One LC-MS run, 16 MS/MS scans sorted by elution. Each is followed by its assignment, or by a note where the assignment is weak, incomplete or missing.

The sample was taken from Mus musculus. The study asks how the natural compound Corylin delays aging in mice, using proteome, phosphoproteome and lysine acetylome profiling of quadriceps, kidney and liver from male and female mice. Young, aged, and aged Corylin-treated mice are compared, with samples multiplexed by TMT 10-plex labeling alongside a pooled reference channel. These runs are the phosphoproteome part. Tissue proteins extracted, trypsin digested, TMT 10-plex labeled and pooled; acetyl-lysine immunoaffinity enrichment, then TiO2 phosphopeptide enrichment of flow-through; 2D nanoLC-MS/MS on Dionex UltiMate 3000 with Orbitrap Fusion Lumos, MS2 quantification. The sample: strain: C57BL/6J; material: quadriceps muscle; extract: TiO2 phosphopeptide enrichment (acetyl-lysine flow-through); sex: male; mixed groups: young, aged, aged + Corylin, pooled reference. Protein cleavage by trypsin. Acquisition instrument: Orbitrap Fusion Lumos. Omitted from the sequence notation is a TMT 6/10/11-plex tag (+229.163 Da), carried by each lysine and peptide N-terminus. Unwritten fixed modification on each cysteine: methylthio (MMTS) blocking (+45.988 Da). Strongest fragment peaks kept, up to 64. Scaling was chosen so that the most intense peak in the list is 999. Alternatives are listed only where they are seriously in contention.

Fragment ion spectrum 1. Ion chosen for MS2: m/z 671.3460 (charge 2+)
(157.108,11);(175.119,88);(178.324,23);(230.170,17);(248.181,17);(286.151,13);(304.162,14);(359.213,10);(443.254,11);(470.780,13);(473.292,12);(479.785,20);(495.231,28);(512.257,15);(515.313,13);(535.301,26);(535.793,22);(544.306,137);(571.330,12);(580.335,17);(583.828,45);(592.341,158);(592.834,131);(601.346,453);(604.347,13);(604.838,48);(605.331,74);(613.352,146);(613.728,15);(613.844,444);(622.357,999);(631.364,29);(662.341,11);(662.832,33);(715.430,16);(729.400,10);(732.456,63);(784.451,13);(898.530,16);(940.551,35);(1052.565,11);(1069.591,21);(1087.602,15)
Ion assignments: 157.108: y1-H2O, 175.119: y1, 230.170: intact tag, 286.151: y2-H2O, 304.162: y2, 359.213: b1, 443.254: y7-H3PO4++, 470.780: b6-H3PO4++, 515.313: b2, 535.301: b7-H3PO4++, 622.357: parent-H3PO4++, 662.341: parent-H2O++, 662.832: parent-NH3++, 715.430: b4, 729.400: y6-H3PO4, 784.451: b5-H3PO4, 940.551: b6-H3PO4, 1069.591: b7-H3PO4
Peptide call: ERSLS(+79.97)RER
Posterior probability: 90%
Lower-ranked matches: ERS(+79.97)LSRER (prob. 5%)
Localization is not certain.
Intensity explained: 41%; Backbone bonds with an ion: 5 of 7; Measured neutral mass: 1340.677 Da; Order taken from the database: S3-L4, S5-R6

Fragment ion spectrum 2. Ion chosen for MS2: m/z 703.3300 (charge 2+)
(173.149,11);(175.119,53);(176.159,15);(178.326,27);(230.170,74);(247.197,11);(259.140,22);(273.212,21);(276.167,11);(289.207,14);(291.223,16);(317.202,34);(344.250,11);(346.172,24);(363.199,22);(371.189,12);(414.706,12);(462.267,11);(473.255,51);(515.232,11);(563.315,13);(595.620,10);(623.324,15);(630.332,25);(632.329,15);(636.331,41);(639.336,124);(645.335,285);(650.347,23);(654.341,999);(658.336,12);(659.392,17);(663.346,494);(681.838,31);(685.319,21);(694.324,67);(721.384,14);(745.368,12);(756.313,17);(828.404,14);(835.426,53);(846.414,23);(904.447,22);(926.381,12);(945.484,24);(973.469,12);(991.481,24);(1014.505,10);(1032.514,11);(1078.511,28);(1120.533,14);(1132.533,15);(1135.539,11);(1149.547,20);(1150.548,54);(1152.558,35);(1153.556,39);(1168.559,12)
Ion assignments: 175.119: y1, 230.170: intact tag, 259.140: y2-NH3, 276.167: y2, 289.207: a1, 317.202: b1, 346.172: y3-NH3, 363.199: y3, 462.267: y4, 473.255: b3-H3PO4, 563.315: y5, 650.347: y6, 654.341: parent-H3PO4++, 658.336: b5-H3PO4, 694.324: parent-H2O++, 721.384: y7, 745.368: b6-H3PO4, 756.313: b5, 835.426: y8, 846.414: b7-H3PO4, 904.447: y9-H3PO4, 926.381: b7-H2O, 945.484: b8-H3PO4, 991.481: y10-H3PO4, 1032.514: b9-H3PO4
Peptide call: SSS(+79.97)NASTVSTR
Posterior probability: 80%
Lower-ranked matches: SS(+79.97)SNASTVSTR (prob. 15%)
Localization is not certain.
Measured neutral mass: 1404.645 Da

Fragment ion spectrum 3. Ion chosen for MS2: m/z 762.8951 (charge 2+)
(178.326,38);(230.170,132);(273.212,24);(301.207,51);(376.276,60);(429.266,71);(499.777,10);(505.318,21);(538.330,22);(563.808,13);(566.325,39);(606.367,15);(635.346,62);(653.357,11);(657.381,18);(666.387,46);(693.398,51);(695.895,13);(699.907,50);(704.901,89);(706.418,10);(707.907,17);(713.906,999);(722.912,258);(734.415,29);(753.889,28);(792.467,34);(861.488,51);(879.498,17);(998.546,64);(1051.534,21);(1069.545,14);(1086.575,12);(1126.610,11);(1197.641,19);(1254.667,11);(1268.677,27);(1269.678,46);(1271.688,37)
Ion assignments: 230.170: intact tag, 273.212: a1, 301.207: b1, 376.276: y1, 429.266: b2, 499.777: y7-H3PO4++, 505.318: y2, 538.330: a3, 563.808: y8-H3PO4++, 566.325: b3, 606.367: y3, 635.346: b4-H3PO4, 693.398: y4, 713.906: parent-H3PO4++, 734.415: b5-H3PO4, 753.889: parent-H2O++, 792.467: y5, 861.488: y6-H3PO4, 998.546: y7-H3PO4, 1051.534: b8-H3PO4, 1126.610: y8-H3PO4
Peptide call: AQHS(+79.97)VSTEK
Posterior probability: 99%
Intensity explained: 71%; Backbone bonds with an ion: 8 of 8; Measured neutral mass: 1523.776 Da; Order taken from the database: none

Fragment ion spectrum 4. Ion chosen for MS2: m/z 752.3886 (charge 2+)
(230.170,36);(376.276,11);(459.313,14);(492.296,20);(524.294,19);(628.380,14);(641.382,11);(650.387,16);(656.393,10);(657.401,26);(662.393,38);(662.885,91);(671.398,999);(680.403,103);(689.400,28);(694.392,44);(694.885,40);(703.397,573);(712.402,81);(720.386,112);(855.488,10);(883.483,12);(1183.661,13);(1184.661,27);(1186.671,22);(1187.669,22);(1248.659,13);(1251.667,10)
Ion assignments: 230.170: intact tag, 376.276: y1, 459.313: y2-CH4SO, 524.294: y7-H3PO4++, 703.397: parent-H3PO4++, 720.386: parent-CH4SO++, 883.483: b6-H3PO4
Peptide call: EGS(+79.97)RLEM(+15.99)K
Posterior probability: 90%
Intensity explained: 32%; Backbone bonds with an ion: 1 of 7; Measured neutral mass: 1502.763 Da; Order taken from the database: E1-M7

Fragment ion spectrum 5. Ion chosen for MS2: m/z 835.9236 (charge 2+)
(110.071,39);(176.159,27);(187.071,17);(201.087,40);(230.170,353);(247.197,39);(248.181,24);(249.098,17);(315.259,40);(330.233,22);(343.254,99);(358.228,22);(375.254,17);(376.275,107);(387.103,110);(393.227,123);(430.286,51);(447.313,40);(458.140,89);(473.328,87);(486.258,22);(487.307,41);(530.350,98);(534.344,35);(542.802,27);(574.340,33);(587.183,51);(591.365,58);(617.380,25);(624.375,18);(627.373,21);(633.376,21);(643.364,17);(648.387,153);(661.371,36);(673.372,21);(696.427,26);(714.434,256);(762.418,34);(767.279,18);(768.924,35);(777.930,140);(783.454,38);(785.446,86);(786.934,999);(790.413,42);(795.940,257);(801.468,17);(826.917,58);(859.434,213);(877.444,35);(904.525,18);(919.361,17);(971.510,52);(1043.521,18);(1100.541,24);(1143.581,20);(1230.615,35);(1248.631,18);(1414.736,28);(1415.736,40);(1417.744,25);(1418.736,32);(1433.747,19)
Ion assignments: 230.170: intact tag, 315.259: a1, 343.254: b1, 376.275: y1, 430.286: b2, 473.328: y2, 487.307: b3, 530.350: y3, 574.340: b4, 617.380: y4, 633.376: a5, 643.364: b5-H2O, 661.371: b5, 696.427: y5-H2O, 714.434: y5, 762.418: a6, 783.454: y6-H3PO4, 786.934: parent-H3PO4++, 790.413: b6, 826.917: parent-H2O++, 859.434: b7-H3PO4, 1043.521: b9-H3PO4, 1100.541: b10-H3PO4, 1143.581: y10-H3PO4, 1230.615: y11-H3PO4
Peptide call: LSGSSES(+79.97)PSGPK
Posterior probability: 99%
Intensity explained: 60%; Backbone bonds with an ion: 11 of 11; Measured neutral mass: 1669.833 Da; Order taken from the database: none

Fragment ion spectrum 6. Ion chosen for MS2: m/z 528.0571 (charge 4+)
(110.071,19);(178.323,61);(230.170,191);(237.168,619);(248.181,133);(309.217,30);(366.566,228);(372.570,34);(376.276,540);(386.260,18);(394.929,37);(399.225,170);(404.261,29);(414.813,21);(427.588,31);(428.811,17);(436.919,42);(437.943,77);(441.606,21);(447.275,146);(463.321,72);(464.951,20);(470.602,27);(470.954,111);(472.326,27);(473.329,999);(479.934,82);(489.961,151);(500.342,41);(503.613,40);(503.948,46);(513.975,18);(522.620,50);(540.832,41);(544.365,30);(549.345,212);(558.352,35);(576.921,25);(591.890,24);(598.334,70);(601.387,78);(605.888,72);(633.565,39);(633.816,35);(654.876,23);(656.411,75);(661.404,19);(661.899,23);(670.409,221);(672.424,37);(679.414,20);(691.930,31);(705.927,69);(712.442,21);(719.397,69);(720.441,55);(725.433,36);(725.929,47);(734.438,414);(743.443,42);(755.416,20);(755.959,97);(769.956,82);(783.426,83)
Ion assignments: 230.170: intact tag, 237.168: y2++, 376.276: y1, 399.225: b6+++, 428.811: b3++, 436.919: b7+++, 463.321: b4-H3PO4++, 473.329: y2, 479.934: b8+++, 503.613: b9+++, 503.948: b9+++ isotope, 522.620: b10+++, 544.365: y3, 549.345: b6-H3PO4++, 598.334: b6++, 601.387: y4, 605.888: b7-H3PO4++, 654.876: b7++, 670.409: b8-H3PO4++, 672.424: y5, 705.927: b9-H3PO4++, 719.397: b8++, 734.438: b10-H3PO4++, 769.956: b11-H3PO4++, 783.426: b10++
Peptide call: RKLS(+79.97)GDLEAGAPK
Posterior probability: 99%
Intensity explained: 69%; Backbone bonds with an ion: 8 of 12; Measured neutral mass: 2108.199 Da; Order taken from the database: R1-L3, S4-D6

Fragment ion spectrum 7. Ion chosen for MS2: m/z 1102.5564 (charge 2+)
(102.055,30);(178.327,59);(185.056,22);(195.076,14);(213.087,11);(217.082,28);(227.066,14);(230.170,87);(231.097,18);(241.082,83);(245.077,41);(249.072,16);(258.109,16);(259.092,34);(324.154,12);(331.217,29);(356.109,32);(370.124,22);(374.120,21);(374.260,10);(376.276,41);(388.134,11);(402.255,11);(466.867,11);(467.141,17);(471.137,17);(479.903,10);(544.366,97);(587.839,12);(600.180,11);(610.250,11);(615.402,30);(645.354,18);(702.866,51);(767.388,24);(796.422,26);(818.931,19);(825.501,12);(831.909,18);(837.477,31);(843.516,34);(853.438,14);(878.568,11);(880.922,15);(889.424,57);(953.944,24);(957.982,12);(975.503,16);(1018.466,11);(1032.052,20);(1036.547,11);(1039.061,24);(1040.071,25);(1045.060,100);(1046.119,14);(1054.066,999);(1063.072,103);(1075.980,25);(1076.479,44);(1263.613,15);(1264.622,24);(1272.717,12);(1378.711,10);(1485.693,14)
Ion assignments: 102.055: imm E, 230.170: intact tag, 331.217: b1, 374.260: a2, 376.276: y1, 402.255: b2, 544.366: y3, 615.402: y4, 825.501: y6-H2O, 843.516: y6, 1263.613: b10-H3PO4, 1272.717: y10
Peptide call: TAS(+79.97)FSESRADEVAPAK
Posterior probability: 45%
Lower-ranked matches: TASFS(+79.97)ESRADEVAPAK (prob. 40%)
Localization is not certain.
Measured neutral mass: 2203.098 Da

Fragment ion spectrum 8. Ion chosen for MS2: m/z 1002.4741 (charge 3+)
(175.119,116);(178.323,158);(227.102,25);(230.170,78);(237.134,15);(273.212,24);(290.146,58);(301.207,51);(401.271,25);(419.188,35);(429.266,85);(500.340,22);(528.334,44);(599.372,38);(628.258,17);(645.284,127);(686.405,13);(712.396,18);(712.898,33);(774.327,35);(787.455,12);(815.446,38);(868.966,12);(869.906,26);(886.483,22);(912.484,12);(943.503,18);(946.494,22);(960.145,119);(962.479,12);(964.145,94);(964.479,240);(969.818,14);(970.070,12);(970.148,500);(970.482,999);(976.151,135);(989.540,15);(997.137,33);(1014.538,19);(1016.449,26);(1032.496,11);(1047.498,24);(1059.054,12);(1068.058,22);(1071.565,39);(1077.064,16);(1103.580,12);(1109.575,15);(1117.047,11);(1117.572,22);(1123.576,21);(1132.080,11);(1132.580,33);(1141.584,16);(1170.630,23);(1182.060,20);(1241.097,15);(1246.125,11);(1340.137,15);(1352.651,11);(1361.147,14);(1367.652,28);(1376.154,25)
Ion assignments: 175.119: y1, 230.170: intact tag, 273.212: a1, 290.146: y2, 301.207: b1, 401.271: a2, 419.188: y3, 429.266: b2, 500.340: a3, 528.334: b3, 599.372: b4, 628.258: y5-NH3, 645.284: y5, 686.405: b5, 712.396: b13++, 774.327: y6, 787.455: a6, 815.446: b6, 886.483: b7, 943.503: b8, 946.494: b19-H3PO4++, 969.818: parent-H3PO4+++, 1014.538: b9, 1016.449: y8, 1071.565: b10, 1132.080: b22-H3PO4++, 1170.630: b11
Peptide call: AQVASEAGAGVPRPSGASS(+79.97)LEEPEEDR
Posterior probability: 50%
Lower-ranked matches: AQVASEAGAGVPRPSGAS(+79.97)SLEEPEEDR (prob. 30%); AQVASEAGAGVPRPS(+79.97)GASSLEEPEEDR (prob. 20%)
Localization is not certain.
Measured neutral mass: 3004.400 Da

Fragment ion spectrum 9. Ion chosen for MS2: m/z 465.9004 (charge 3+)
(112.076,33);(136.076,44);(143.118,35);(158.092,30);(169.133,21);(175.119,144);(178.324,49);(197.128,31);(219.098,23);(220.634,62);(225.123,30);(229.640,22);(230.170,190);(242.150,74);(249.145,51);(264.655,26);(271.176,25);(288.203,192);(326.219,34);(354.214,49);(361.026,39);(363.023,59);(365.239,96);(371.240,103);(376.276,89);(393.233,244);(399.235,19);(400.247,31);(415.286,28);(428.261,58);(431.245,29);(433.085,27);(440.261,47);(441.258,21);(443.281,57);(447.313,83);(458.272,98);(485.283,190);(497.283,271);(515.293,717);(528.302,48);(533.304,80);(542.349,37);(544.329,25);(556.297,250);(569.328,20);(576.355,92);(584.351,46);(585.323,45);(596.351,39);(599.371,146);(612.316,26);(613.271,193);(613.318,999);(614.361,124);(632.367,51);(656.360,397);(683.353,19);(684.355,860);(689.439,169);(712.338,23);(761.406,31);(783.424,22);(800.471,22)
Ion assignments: 136.076: imm Y, 158.092: y1-NH3, 175.119: y1, 229.640: y4-H3PO4++, 230.170: intact tag, 271.176: y2-NH3, 288.203: y2, 365.239: a1, 371.240: y3-H3PO4, 393.233: b1, 458.272: y4-H3PO4, 515.293: y5-H3PO4, 528.302: a2, 556.297: b2, 585.323: a3, 613.271: y5, 613.318: b3, 614.361: y6-H3PO4, 656.360: a4, 684.355: b4, 712.338: y6, 783.424: b5
Peptide call: YYGAVGST(+79.97)LR
Posterior probability: 90%
Lower-ranked matches: YYGAVGS(+79.97)TLR (prob. 10%)
Localization is not certain.
Intensity explained: 67%; Backbone bonds with an ion: 7 of 9; Measured neutral mass: 1394.679 Da; Order taken from the database: G6-T8

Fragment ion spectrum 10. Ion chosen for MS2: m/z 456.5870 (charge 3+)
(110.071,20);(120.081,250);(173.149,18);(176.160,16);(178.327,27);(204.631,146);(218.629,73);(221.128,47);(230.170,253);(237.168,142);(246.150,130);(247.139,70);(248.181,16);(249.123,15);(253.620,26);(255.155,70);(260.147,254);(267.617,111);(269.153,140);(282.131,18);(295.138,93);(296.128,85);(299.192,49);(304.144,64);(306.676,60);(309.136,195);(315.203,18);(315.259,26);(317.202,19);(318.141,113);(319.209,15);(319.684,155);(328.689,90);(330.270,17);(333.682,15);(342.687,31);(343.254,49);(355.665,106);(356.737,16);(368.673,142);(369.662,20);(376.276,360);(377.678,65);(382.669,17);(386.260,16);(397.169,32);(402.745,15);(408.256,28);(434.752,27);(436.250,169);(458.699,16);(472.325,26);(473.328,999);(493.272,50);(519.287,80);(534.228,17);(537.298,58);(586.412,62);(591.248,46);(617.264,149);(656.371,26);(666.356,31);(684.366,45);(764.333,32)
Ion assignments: 110.071: imm H, 120.081: imm F, 218.629: b2-H3PO4++, 221.128: internal TF-CO, 230.170: intact tag, 237.168: y2++, 249.123: internal TF, 267.617: b2++, 269.153: b3-H3PO4++, 309.136: b3-H2O++, 318.141: b3++, 342.687: b4-H3PO4++, 376.276: y1, 382.669: b4-H2O++, 397.169: b1, 436.250: b2-H3PO4, 473.328: y2, 534.228: b2, 537.298: b3-H3PO4, 586.412: y3, 617.264: b3-H2O, 684.366: b4-H3PO4, 764.333: b4-H2O
Peptide call: S(+79.97)HTFLPK
Posterior probability: 99%
Intensity explained: 60%; Backbone bonds with an ion: 6 of 6; Measured neutral mass: 1366.739 Da; Order taken from the database: none

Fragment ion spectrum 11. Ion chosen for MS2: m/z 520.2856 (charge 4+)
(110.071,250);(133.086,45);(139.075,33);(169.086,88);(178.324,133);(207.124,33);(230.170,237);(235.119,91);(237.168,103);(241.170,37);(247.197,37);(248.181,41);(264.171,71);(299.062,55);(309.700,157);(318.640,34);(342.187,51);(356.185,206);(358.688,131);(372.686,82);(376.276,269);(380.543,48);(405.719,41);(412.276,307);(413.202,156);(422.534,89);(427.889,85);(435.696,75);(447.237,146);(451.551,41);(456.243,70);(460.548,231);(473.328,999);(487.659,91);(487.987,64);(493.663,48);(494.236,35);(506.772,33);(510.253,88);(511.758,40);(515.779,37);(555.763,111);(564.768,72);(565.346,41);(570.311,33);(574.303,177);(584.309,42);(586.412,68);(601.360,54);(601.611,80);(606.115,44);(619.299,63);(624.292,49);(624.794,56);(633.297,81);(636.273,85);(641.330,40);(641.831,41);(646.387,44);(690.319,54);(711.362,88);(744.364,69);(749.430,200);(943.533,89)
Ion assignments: 110.071: imm H, 207.124: internal PH-CO, 230.170: intact tag, 235.119: internal PH, 237.168: y2++, 372.686: b4++, 376.276: y1, 412.276: b2-H3PO4, 422.534: b9+++, 460.548: b10+++, 473.328: y2, 510.253: b2, 515.779: parent-H2O++++, 555.763: b8-H2O++, 564.768: b8++, 584.309: b9-H3PO4++, 586.412: y3, 624.292: b9-H2O++, 624.794: b9-H2O++ isotope, 633.297: b9++, 636.273: internal PEASHN, 641.330: b10-H3PO4++, 641.831: b10-H3PO4++ isotope, 646.387: b4-H3PO4, 690.319: b10++, 744.364: b4
Peptide call: LS(+79.97)PHPEASHNLLPK
Posterior probability: 99%
Intensity explained: 55%; Backbone bonds with an ion: 8 of 13; Measured neutral mass: 2077.113 Da; Order taken from the database: L1-S2, P3-H4, P5-S8

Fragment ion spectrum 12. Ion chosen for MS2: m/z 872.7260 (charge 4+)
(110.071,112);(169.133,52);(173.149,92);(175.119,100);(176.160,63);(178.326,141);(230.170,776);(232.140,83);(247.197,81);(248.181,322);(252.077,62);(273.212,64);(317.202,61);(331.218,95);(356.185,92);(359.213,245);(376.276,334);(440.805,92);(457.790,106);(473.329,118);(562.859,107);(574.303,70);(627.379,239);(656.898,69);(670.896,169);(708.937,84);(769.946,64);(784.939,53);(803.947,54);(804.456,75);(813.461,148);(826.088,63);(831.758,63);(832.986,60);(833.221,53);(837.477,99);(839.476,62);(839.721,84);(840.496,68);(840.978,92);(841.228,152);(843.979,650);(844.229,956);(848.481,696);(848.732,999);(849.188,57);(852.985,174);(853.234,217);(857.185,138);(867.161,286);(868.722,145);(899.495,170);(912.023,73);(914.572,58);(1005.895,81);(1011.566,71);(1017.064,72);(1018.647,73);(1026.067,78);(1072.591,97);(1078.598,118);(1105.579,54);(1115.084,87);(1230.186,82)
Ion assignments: 230.170: intact tag, 331.218: a1, 359.213: b1, 376.276: y1, 440.805: y3++, 457.790: b4++, 562.859: b6++, 627.379: b7++, 670.896: b8++, 769.946: b10++, 784.939: y10-H2O++, 804.456: b11-H3PO4++, 852.985: b12-H3PO4++, 914.572: b4
Peptide call: EPTKPLESPTS(+79.97)PVSNETTSSFKK
Posterior probability: 20%
Lower-ranked matches: EPTKPLESPTSPVS(+79.97)NETTSSFKK (prob. 20%); EPTKPLESPTSPVSNET(+79.97)TSSFKK (prob. 15%); EPTKPLESPTSPVSNETTS(+79.97)SFKK (prob. 10%)
Localization is not certain.
Measured neutral mass: 3486.875 Da

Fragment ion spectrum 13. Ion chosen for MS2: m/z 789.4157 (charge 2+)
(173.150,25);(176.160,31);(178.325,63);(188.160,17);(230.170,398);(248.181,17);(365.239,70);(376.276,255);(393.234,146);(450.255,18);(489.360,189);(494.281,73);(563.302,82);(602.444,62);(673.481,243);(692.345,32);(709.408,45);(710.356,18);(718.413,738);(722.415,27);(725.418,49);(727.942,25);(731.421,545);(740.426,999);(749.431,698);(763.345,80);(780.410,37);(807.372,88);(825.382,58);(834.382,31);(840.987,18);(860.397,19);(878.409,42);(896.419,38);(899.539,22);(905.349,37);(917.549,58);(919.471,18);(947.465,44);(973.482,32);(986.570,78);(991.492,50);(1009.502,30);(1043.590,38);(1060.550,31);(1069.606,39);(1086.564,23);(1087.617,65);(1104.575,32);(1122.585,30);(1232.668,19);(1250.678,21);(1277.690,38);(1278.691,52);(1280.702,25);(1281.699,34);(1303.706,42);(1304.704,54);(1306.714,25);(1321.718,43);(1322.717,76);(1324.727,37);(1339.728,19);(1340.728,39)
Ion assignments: 230.170: intact tag, 365.239: a1, 376.276: y1, 393.234: b1, 489.360: y2, 494.281: b2, 563.302: b3-H3PO4, 602.444: y3, 673.481: y4, 692.345: b4-H3PO4, 740.426: parent-H3PO4++, 780.410: parent-H2O++, 807.372: b5-H3PO4, 878.409: b6-H3PO4, 899.539: y6-H2O, 905.349: b5, 917.549: y6, 986.570: y7-H3PO4, 991.492: b7-H3PO4, 1087.617: y8-H3PO4, 1104.575: b8-H3PO4
Peptide call: YTS(+79.97)EDAILK
Posterior probability: 99%
Intensity explained: 48%; Backbone bonds with an ion: 7 of 8; Measured neutral mass: 1576.817 Da; Order taken from the database: E4-D5

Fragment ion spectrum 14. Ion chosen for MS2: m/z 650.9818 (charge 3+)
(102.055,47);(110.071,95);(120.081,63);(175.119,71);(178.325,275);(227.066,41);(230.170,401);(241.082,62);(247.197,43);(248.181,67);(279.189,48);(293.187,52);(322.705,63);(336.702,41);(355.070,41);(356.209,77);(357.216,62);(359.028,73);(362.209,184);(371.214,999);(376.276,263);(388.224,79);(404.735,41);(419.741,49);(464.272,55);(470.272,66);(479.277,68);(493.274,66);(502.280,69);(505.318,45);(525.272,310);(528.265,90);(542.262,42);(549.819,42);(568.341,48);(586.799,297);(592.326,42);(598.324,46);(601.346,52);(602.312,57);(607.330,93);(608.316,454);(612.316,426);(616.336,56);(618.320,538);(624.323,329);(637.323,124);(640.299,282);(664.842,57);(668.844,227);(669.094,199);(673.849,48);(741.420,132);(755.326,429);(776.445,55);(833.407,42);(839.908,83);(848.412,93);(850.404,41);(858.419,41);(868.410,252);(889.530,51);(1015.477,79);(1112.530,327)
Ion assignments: 120.081: imm F, 230.170: intact tag, 293.187: b3++, 336.702: b4++, 371.214: b5-H3PO4++, 376.276: y1, 419.741: b6-H3PO4++, 493.274: b7-H3PO4++, 525.272: y2, 542.262: b7++, 549.819: b8-H3PO4++, 568.341: b3-NH3, 607.330: b9-H3PO4++, 618.320: parent-H3PO4+++, 640.299: y3, 664.842: b10-H3PO4++, 741.420: b5-H3PO4, 755.326: y4, 850.404: y5-H2O, 868.410: y5, 1015.477: y6, 1112.530: y7
Peptide call: ARQSS(+79.97)PFLDDCK
Posterior probability: 98%
Intensity explained: 51%; Backbone bonds with an ion: 9 of 11; Measured neutral mass: 1949.924 Da; Order taken from the database: A1-Q3

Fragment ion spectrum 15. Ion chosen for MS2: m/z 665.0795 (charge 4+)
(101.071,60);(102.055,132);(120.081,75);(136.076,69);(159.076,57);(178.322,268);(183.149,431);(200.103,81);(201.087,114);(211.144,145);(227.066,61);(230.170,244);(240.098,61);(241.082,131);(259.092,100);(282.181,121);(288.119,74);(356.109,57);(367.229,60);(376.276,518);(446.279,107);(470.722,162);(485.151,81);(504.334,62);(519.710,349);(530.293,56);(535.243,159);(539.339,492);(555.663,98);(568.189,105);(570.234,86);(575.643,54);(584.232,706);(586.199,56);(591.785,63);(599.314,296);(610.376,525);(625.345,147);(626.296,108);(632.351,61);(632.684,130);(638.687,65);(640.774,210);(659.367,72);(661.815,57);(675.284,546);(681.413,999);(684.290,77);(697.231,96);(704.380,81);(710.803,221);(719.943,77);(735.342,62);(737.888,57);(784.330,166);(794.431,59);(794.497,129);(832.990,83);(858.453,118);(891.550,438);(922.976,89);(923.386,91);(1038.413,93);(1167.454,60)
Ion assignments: 101.071: imm Q, 102.055: imm E, 136.076: imm Y, 159.076: internal SA, 183.149: internal PI-CO, 200.103: internal AQ, 201.087: internal AE, 211.144: internal PI, 230.170: intact tag, 282.181: internal PIA, 288.119: internal SAE, 367.229: b1, 376.276: y1, 446.279: y6++, 470.722: b6-H3PO4++, 519.710: b6++, 530.293: b2, 535.243: b7-H3PO4++, 539.339: y2, 584.232: b7++, 591.785: b8-H3PO4++, 599.314: b3-H3PO4, 610.376: y3, 640.774: b8++, 675.284: b9-H2O++, 681.413: y4, 684.290: b9++, 710.803: b10-H2O++, 735.342: b11-H3PO4++, 784.330: b11++, 794.497: y5, 891.550: y6, 923.386: b5, 1038.413: b6, 1167.454: b7
Peptide call: HYS(+79.97)PEDELSAEAQPIAAYK
Posterior probability: 99%
Intensity explained: 76%; Backbone bonds with an ion: 14 of 18; Measured neutral mass: 2656.289 Da; Order taken from the database: S3-E5, A10-E11, A12-Q13

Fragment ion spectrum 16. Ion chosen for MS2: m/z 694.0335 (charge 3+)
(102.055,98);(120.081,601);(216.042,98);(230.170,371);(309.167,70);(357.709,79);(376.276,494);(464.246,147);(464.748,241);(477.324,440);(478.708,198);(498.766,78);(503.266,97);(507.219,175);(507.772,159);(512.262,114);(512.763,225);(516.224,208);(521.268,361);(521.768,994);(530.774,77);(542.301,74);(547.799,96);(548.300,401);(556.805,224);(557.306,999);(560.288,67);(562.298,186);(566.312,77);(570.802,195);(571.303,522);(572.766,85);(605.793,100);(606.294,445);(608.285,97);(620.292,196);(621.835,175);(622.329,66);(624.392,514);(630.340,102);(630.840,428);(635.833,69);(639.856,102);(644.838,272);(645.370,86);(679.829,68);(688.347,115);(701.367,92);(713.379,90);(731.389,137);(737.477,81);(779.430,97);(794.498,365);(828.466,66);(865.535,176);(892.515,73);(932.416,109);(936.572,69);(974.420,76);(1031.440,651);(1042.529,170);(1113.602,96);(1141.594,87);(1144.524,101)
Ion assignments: 120.081: imm F, 216.042: imm Y(ph), 230.170: intact tag, 376.276: y1, 477.324: y2, 512.262: b3-NH3, 624.392: y3, 630.340: b4, 713.379: b5-H2O, 731.389: b5, 737.477: y4, 794.498: y5, 865.535: y6, 936.572: y7, 974.420: b6, 1031.440: b7, 1144.524: b8
Peptide call: ANNTTY(+79.97)GLAAGLFTK
Posterior probability: 99%
Intensity explained: 33%; Backbone bonds with an ion: 11 of 14; Measured neutral mass: 2079.079 Da; Order taken from the database: A1-T4